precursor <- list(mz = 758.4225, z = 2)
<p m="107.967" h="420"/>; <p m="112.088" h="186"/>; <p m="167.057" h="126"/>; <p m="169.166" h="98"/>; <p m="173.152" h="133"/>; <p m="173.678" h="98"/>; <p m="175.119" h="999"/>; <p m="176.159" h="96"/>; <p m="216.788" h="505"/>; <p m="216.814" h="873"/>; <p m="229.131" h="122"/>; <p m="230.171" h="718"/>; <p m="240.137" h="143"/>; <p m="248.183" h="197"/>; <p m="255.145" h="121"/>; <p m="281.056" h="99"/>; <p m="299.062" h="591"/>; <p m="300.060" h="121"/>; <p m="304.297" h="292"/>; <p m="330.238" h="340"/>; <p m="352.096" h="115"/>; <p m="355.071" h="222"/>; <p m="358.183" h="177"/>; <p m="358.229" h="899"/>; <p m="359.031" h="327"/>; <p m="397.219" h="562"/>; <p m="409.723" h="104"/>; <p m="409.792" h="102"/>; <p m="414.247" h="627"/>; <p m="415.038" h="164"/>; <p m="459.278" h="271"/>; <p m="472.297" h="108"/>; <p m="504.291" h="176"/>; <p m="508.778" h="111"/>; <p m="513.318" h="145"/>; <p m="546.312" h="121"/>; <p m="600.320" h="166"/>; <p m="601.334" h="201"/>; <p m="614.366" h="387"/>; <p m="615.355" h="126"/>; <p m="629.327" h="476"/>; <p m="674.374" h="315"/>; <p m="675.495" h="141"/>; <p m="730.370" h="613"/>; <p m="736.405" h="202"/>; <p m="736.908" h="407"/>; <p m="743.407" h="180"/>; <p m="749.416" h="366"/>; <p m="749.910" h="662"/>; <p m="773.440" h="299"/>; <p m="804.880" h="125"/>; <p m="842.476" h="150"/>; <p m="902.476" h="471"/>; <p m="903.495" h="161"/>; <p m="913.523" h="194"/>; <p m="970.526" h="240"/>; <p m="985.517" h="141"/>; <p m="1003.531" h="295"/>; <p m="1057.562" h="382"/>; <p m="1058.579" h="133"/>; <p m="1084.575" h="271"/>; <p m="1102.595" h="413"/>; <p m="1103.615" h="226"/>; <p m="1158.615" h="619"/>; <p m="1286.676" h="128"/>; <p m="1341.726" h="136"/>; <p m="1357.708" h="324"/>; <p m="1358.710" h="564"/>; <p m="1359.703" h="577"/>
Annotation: {"175.119": "y1 +R", "414.247": "y4 +PAA", "513.318": "y5 +V", "614.366": "y6 +T", "743.407": "y7 +E", "842.476": "y8 +V", "970.526": "y9 +Q", "1057.562": "y10 +S", "1158.615": "y11 +T", "358.229": "b1 +(tmt)-Q", "459.278": "b2 +T", "546.312": "b3 +S", "674.374": "b4 +Q", "773.440": "b5 +V", "902.476": "b6 +E", "1003.531": "b7 +T", "1102.595": "b8 +V", "1341.726": "b11 +PAA", "229.131": "y2-17", "397.219": "y4-17", "985.517": "b7-18", "1084.575": "b8-18", "330.238": "a1", "749.416": "parent-18(2+)", "749.910": "parent-17(2+)", "240.137": "internal-PAA", "112.088": "R-17 immonium", "230.171": "tag ion"}
Leading candidate: (tmt)-QTSQVETVPAAR
Confidence: 0.99
Mods: a TMT 6/10/11-plex tag on the N-terminus | Formula: C61[13C]4H111N18[15N]O22 | Calculated monoisotopic mass: 1514.8256 Da | Explained intensity: 51%

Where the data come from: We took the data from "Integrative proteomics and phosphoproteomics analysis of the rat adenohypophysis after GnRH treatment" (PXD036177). Origin (species): Rattus norvegicus. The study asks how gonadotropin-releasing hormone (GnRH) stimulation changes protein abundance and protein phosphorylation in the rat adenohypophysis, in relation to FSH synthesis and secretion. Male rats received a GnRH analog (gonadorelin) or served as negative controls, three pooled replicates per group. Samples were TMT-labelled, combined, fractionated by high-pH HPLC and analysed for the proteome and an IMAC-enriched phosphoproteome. The proteins were cleaved with trypsin. MS instrument: Q Exactive HF | fragmentation: HCD.